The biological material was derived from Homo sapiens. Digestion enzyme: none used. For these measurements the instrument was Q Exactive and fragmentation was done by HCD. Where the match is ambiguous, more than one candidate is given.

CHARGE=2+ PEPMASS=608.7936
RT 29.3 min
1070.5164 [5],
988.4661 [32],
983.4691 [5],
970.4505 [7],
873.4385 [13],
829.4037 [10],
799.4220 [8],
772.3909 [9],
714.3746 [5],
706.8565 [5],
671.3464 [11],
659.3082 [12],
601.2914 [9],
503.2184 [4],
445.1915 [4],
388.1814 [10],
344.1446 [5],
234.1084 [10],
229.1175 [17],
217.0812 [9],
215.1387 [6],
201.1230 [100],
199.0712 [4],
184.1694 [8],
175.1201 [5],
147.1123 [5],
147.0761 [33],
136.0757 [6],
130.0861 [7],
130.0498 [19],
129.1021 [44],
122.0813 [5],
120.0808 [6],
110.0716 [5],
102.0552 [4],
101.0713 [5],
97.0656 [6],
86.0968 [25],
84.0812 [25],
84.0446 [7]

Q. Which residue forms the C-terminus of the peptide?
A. Glutamine (Q).

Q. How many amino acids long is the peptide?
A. 11 residues.

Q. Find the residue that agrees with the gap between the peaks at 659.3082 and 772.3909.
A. The gap amounts to 113.0827; the matching residue is leucine or isoleucine (L/I) at residue mass 113.0841.

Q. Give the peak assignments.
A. 147.0761 -> y1 +Q; 234.1084 -> y2 +S; 388.1814 -> y4 +PG; 659.3082 -> y6 +RD; 772.3909 -> y7 +L; 873.4385 -> y8 +T; 988.4661 -> y9 +D; 229.1175 -> b2 +DI; 344.1446 -> b3 +D; 445.1915 -> b4 +T; 714.3746 -> b6 +LR; 829.4037 -> b7 +D; 983.4691 -> b9 +PG; 1070.5164 -> b10 +S; 130.0498 -> y1-NH3; 217.0812 -> y2-NH3; 970.4505 -> y9-H2O; 201.1230 -> a2; 215.1387 -> int(TL); 84.0446 -> imm Q-NH3; 86.0968 -> imm L/I; 101.0713 -> imm Q

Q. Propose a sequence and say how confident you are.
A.
1) DIDTLRDPGSQ	99%

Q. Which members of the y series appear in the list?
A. y1, y2, y4, y6, y7, y8 and y9.